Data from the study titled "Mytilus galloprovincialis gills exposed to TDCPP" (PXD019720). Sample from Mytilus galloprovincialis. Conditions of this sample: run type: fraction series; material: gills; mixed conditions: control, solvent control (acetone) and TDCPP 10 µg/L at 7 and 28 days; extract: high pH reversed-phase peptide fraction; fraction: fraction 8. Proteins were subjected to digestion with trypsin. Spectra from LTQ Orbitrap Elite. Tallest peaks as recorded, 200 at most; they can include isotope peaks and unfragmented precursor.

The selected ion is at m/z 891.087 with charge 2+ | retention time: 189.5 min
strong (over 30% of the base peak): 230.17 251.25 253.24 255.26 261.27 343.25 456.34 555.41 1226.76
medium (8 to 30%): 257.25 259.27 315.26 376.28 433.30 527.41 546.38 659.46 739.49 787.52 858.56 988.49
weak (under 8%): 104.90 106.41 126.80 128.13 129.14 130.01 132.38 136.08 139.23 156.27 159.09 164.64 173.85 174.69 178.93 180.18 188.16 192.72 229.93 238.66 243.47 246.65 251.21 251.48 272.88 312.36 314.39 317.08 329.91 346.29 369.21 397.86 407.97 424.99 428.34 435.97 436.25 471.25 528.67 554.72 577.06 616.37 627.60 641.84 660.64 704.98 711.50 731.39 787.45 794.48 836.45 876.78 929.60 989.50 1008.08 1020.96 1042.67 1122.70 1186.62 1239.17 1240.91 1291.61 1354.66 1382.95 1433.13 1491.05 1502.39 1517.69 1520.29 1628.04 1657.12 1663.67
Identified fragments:
376.28	y1 +K(+229.16)
433.30	y2 +G
546.38	y3 +I
659.46	y4 +I
787.52	y6 +GA
858.56	y7 +A
929.60	y8 +A
1226.76	y11 +PSI
343.25	b1 +(+229.16)-I
456.34	b2 +L
555.41	b3 +V
739.49	b5 +PS
1122.70	b10
315.26	a1
428.34	a2
527.41	a3
711.50	a5
369.21	int(PSIA)
230.17	cleaved tag
128.13	reporter
129.14	reporter
Leading candidate: (+229.16)-ILVPSIAAGAIIGK(+229.16)
How sure: firm
Mods: a TMT 6/10/11-plex tag on the N-terminus and a TMT 6/10/11-plex tag on K14
Calculated monoisotopic mass: 1780.1592 Da
Intensity explained: 48%
Precursor neutral mass: 1780.159 Da